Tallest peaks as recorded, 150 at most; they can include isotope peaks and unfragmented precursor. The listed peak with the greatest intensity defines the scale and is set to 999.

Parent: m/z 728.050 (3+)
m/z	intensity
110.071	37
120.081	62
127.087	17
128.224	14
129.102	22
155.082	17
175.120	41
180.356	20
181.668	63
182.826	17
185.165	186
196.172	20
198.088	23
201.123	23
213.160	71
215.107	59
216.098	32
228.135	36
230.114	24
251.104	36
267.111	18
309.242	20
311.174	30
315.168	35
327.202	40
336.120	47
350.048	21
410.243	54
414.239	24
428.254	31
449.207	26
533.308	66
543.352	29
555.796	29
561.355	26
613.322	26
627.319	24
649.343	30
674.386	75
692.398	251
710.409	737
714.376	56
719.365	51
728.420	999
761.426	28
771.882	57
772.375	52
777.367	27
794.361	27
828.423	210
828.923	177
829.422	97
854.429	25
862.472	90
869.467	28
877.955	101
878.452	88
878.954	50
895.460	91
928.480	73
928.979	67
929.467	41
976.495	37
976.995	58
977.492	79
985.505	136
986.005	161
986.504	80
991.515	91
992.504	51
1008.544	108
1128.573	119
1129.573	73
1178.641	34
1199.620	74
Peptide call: VLNTVLDDLAHETLDASTVR
Confidence: 0.99
Modified residues: none
Calculated mass: 2181.1277 Da
Bond coverage: 13 of 19
From protein: S-adenosylmethionine synthase (metK, P9WGV1)
Location: 223-242
Explained peaks:
110.071	Imm-H
175.120	y1
185.165	a2
198.088	internal NT-H2O
213.160	b2
216.098	internal NT
228.135	internal LN
267.111	internal HE
315.168	internal NTV
327.202	b3
410.243	b4-H2O
428.254	b4
533.308	y5
714.376	y13(2+)
761.426	y7
771.882	y14(2+)
828.423	y15(2+)
828.923	y15(2+)+i
829.422	y15(2+)+2i
862.472	y8
877.955	y16(2+)
878.452	y16(2+)+i
878.954	y16(2+)+2i
895.460	b17-H2O(2+)
928.480	y17(2+)
928.979	y17(2+)+i
976.495	y18-H2O(2+)
976.995	y18-NH3(2+)
977.492	y18-NH3(2+)+i
985.505	y18(2+)
986.005	y18(2+)+i
986.504	y18(2+)+2i
991.515	y9
1128.573	y10
1129.573	y10+i
1199.620	y11

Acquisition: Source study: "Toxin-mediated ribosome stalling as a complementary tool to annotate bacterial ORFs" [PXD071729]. organism=Mycobacterium tuberculosis H37Rv. Digestion: trypsin. The peptides were measured on Orbitrap Eclipse.